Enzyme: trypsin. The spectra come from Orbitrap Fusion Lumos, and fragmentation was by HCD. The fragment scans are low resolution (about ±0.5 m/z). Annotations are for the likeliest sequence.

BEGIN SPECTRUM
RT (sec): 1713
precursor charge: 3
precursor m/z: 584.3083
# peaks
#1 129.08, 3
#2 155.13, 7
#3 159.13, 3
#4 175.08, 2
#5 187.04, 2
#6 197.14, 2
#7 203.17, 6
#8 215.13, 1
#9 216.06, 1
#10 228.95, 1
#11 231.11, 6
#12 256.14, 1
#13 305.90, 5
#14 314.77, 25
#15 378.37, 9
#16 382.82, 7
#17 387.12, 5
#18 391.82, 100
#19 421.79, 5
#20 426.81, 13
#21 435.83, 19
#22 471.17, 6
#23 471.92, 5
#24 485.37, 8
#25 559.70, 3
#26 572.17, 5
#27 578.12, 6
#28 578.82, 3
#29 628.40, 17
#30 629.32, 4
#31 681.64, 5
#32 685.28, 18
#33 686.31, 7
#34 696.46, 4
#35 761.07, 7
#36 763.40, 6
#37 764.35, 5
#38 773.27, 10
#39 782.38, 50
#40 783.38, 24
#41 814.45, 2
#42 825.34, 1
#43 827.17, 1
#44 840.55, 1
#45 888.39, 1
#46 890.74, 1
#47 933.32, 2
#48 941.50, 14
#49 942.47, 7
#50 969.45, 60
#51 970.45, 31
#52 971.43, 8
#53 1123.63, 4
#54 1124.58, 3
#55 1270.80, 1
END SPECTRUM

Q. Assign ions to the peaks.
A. y1 175.08 | y3^2+ 187.04 | y6 628.40 | y6^2+ 314.77 | y7 685.28 | y8 782.38 | y8^2+ 391.82 | y14^2+ 696.46 | y15^2+ 761.07 | b2 231.11 | b7 773.27 | b7^2+ 387.12 | b8^2+ 435.83 | b9 969.45 | b9^2+ 485.37 | b11 1123.63 | y8-H2O^2+ 382.82 | b7-H2O^2+ 378.37 | b8-H2O^2+ 426.81 | a2 203.17 | a9 941.50 | y6 isotope 629.32 | y8 isotope 783.38 | b9 isotope 970.45 | b11 isotope 1124.58

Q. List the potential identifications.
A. TEEVRASPVPGPGTPTR - secure

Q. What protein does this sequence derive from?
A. TBC1 domain family member 10B (Tbc1d10b, Q8BHL3), residues 123 to 139.

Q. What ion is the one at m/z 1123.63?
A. m/z 1123.63 is b11: the first 11 residues (TEEVRASPVPG), charge 1+.

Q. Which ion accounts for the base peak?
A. m/z: 391.82 | Ion: y8^2+ | Description: the last 8 residues (PGPGTPTR), charge 2+

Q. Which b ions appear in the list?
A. b2, b7, b8, b9 and b11.